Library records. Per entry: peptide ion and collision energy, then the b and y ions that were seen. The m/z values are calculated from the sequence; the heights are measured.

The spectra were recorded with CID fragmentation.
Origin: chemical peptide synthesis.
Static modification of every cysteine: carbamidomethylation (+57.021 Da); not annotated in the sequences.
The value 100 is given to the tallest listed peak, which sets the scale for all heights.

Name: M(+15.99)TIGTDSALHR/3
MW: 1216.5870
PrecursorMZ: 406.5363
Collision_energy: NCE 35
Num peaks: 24
156.593 1 y2 2+
175.119 15 y1
213.135 9 y3 2+
249.090 19 b2
292.169 52 y5 2+
312.178 22 y2
349.683 23 y6 2+
362.174 14 b3
419.196 1 b4
425.262 28 y3
428.717 100 y8 2+
485.259 52 y9 2+
496.299 8 y4
520.244 1 b5
522.245 5 b10 2+
535.783 18 y10 2+
583.331 5 y5
635.271 5 b6
698.358 2 y6
722.303 1 b7
793.340 1 b8
799.406 1 y7
856.427 1 y8
906.424 1 b9

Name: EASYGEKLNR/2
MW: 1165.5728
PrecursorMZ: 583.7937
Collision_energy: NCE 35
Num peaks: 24
175.119 6 y1
201.087 4 b2
288.119 5 b3
289.162 11 y2
330.195 1 y5 2+
358.706 5 y6 2+
383.174 1 b7 2+
402.246 27 y3
440.238 36 y7 2+
451.182 1 b4
483.754 100 y8 2+
496.738 3 b9 2+
508.204 2 b5
519.272 52 y9 2+
530.341 42 y4
637.246 3 b6
659.383 14 y5
716.405 70 y6
765.341 3 b7
878.425 5 b8
879.468 22 y7
966.500 19 y8
992.468 10 b9
1037.537 3 y9

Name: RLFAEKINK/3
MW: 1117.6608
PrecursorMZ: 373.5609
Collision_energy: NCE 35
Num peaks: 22
131.081 2 y2 2+
147.113 33 y1
209.134 9 b3 2+
251.671 23 y4 2+
261.156 31 y2
270.192 41 b2
309.174 4 b5 2+
351.711 95 y6 2+
373.221 1 b6 2+
374.240 1 y3
417.261 89 b3
425.245 7 y7 2+
429.763 33 b7 2+
486.785 67 b8 2+
488.298 100 b4
502.335 40 y4
617.341 82 b5
631.377 14 y5
702.414 5 y6
745.436 12 b6
849.483 1 y7
858.520 2 b7

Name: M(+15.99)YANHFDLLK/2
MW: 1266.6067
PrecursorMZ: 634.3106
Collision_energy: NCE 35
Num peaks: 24
260.197 23 y2
311.106 32 b2
317.126 1 b5 2+
318.192 13 y5 2+
373.281 66 y3
382.143 35 b3
386.721 4 y6 2+
443.743 7 y7 2+
448.174 9 b7 2+
479.261 28 y8 2+
488.308 36 y4
496.186 22 b4
504.716 11 b8 2+
560.793 21 y9 2+
561.258 12 b9 2+
635.376 1 y5
772.435 57 y6
780.313 15 b6
886.478 85 y7
895.340 81 b7
957.515 100 y8
1008.424 46 b8
1120.579 12 y9
1121.508 91 b9

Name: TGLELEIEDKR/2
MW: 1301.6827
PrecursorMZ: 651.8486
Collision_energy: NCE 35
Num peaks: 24
272.160 8 b3
303.214 100 y2
330.687 1 y5 2+
395.209 1 y6 2+
401.203 15 b4
418.241 10 y3
451.751 4 y7 2+
514.287 10 b5
516.272 16 y8 2+
547.283 24 y4
564.793 1 b10 2+
572.814 23 y9 2+
601.325 15 y10 2+
643.330 21 b6
660.367 34 y5
756.414 12 b7
789.410 64 y6
885.456 7 b8
902.494 58 y7
1000.483 55 b9
1031.537 22 y8
1128.578 2 b10
1144.621 2 y9
1201.642 1 y10

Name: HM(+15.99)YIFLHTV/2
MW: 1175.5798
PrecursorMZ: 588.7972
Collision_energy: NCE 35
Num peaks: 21
219.134 6 y2
235.142 1 y4 2+
281.128 1 b4 2+
285.102 16 b2
356.193 26 y3
365.218 1 y6 2+
411.204 1 b6 2+
448.165 14 b3
469.277 4 y4
479.734 73 b7 2+
520.268 9 y8 2+
530.258 100 b8 2+
561.249 25 b4
616.345 11 y5
708.317 9 b5
729.429 8 y6
821.401 52 b6
892.493 22 y7
958.460 13 b7
1039.528 13 y8
1059.508 1 b8

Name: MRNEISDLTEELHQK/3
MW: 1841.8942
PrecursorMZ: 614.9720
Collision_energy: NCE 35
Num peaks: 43
263.161 6 y4 2+
266.121 7 b4 2+
275.171 22 y2
288.149 6 b2
322.663 6 b5 2+
327.682 6 y5 2+
366.179 5 b6 2+
392.203 11 y6 2+
402.192 6 b3
412.230 38 y3
423.692 40 b7 2+
442.727 40 y7 2+
480.234 11 b8 2+
499.269 39 y8 2+
525.314 38 y4
530.758 52 b9 2+
531.234 48 b4
595.280 18 b10 2+
600.299 52 y10 2+
644.318 34 b5
654.357 51 y5
656.841 17 y11 2+
659.801 14 b11 2+
716.343 16 b12 2+
721.362 13 y12 2+
731.350 25 b6
778.384 12 y13 2+
783.400 81 y6
784.872 100 b13 2+
846.377 84 b7
848.902 41 b14 2+
856.434 7 y14 2+
884.447 85 y7
959.461 46 b8
997.531 10 y8
1060.509 13 b9
1112.558 3 y9
1189.552 4 b10
1199.590 5 y10
1312.674 1 y11
1318.594 6 b11
1431.678 5 b12
1441.717 1 y12

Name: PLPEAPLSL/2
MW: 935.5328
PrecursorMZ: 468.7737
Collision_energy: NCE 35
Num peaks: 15
132.102 1 y1
211.144 7 b2
219.134 26 y2
308.197 1 b3
332.218 5 y3
429.271 88 y4
437.239 12 b4
500.308 14 y5
508.277 100 b5
605.329 7 b6
629.350 1 y6
718.413 52 b7
726.403 5 y7
805.445 40 b8
839.487 1 y8

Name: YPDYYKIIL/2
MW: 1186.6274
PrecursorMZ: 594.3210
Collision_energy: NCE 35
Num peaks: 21
243.686 1 y4 2+
245.186 14 y2
261.123 13 b2
325.218 1 y5 2+
358.270 2 y3
376.150 16 b3
415.690 1 b6 2+
464.263 1 y7 2+
472.232 17 b7 2+
486.365 11 y4
512.789 100 y8 2+
528.774 78 b8 2+
539.214 15 b4
649.428 21 y5
702.277 12 b5
812.492 14 y6
830.372 18 b6
927.519 35 y7
943.456 43 b7
1024.571 11 y8
1056.540 30 b8

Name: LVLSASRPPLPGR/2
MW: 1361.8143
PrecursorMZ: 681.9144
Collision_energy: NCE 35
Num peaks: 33
213.160 6 b2
232.140 1 y2
318.695 1 y6 2+
326.244 3 b3
329.193 15 y3
364.227 1 b7 2+
396.746 2 y7 2+
412.753 2 b8 2+
413.276 1 b4
440.262 5 y8 2+
442.277 2 y4
461.279 1 b9 2+
475.780 3 y9 2+
484.313 3 b5
519.296 3 y10 2+
539.330 5 y5
566.348 5 b11 2+
571.345 1 b6
575.838 16 y11 2+
594.859 1 b12 2+
625.372 7 y12 2+
636.383 100 y6
727.446 53 b7
792.484 1 y7
824.499 1 b8
879.516 3 y8
921.552 2 b9
950.553 2 y9
1034.636 29 b10
1037.585 4 y10
1131.688 1 b11
1150.669 3 y11
1188.710 18 b12